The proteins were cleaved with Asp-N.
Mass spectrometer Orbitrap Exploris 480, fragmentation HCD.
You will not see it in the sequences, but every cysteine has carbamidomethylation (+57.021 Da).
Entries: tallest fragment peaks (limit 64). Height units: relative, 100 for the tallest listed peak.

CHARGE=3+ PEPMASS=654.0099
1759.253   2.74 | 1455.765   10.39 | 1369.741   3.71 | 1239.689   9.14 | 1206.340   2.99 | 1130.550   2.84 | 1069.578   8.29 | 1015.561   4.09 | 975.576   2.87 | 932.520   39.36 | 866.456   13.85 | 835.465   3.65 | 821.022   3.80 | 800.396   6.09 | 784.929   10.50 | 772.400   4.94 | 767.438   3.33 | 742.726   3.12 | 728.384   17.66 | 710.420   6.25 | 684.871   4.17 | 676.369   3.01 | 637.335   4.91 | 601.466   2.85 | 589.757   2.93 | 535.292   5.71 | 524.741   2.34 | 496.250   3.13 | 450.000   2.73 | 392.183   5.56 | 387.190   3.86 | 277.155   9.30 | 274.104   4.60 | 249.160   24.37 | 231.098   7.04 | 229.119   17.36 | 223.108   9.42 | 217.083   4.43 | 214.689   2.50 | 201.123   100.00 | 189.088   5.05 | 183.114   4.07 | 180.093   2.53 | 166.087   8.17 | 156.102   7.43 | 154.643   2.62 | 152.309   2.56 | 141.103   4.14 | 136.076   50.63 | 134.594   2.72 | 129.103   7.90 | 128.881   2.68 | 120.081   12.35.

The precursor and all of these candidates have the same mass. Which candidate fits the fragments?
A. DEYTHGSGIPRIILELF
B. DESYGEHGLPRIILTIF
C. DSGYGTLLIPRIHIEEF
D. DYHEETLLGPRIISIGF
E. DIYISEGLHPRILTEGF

Option: E; peptide: DIYISEGLHPRILTEGF. Number of matched b and y ions: 1 for A, 1 for B, 1 for C, 2 for D and 14 for E.

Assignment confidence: 95%
Other candidates: DLYISEGLHPRIITEGF (5%)
What each peak is, taking the likeliest candidate: 166.087 [y1], 223.108 [y2], 835.465 [y7], 932.520 [y8], 1069.578 [y9], 535.292 [y9++], 1239.689 [y11], 684.871 [y12++], 1455.765 [y13], 728.384 [y13++], 784.929 [y14++], 866.456 [y15++], 229.119 [b2], 392.183 [b3], 201.123 [a2], 189.088 [int SE-CO], 217.083 [int SE], 231.098 [int TE], 249.160 [int IY-CO], 274.104 [int SEG], 277.155 [int IY], 387.190 [int ISEG], 710.420 [int PRILTE], 120.081 [imm(F)], 136.076 [imm(Y)]